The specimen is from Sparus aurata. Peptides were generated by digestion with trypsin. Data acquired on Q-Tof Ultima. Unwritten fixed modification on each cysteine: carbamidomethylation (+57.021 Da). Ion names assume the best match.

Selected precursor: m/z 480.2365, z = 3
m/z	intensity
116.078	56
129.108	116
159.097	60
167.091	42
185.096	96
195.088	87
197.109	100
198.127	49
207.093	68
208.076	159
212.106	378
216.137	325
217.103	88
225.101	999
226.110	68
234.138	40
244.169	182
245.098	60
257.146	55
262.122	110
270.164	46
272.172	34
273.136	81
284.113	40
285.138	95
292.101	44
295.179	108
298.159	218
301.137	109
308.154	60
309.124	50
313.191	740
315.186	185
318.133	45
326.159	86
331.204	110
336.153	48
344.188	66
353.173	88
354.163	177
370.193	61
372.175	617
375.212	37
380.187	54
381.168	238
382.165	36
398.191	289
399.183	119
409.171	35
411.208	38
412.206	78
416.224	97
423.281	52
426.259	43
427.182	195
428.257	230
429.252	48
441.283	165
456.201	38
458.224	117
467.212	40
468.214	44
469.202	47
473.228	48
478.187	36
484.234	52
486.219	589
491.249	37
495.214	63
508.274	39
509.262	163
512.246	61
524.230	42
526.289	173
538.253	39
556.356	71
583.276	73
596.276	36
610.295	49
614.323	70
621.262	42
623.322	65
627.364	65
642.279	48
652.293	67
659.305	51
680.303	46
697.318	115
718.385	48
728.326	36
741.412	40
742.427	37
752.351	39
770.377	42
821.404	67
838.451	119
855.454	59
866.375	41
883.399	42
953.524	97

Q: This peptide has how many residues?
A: It has 12 residues.

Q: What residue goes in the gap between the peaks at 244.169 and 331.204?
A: Peak-to-peak difference 87.035; matches serine (S), residue mass 87.032.

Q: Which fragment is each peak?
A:
244.169,y2
331.204,y3
428.257,y4
556.356,y5
742.427,y6
953.524,y8
225.101,b2
372.175,b3
486.219,b4
583.276,b5
697.318,b6
883.399,b7
313.191,y3-H2O
270.164,y5-NH3++
207.093,b2-H2O
354.163,b3-H2O
468.214,b4-H2O
469.202,b4-NH3
680.303,b6-NH3
866.375,b7-NH3
197.109,a2
458.224,a4
185.096,PS internal
198.127,SK-H2O internal
212.106,NP internal
216.137,SK internal
257.146,HF-CO internal
262.122,FN internal
273.136,NW-CO internal
285.138,HF internal
301.137,NW internal
315.186,WK internal
398.191,PNW internal
399.183,HFN internal
441.283,KPSK internal
473.228,FNPN internal
526.289,PNWK internal
159.097,imm(W)

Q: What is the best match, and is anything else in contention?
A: SHFNPNWKPSKP [0.99]

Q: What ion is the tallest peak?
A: The m/z 225.101 peak is b2, meaning the first 2 residues (SH), charge 1+.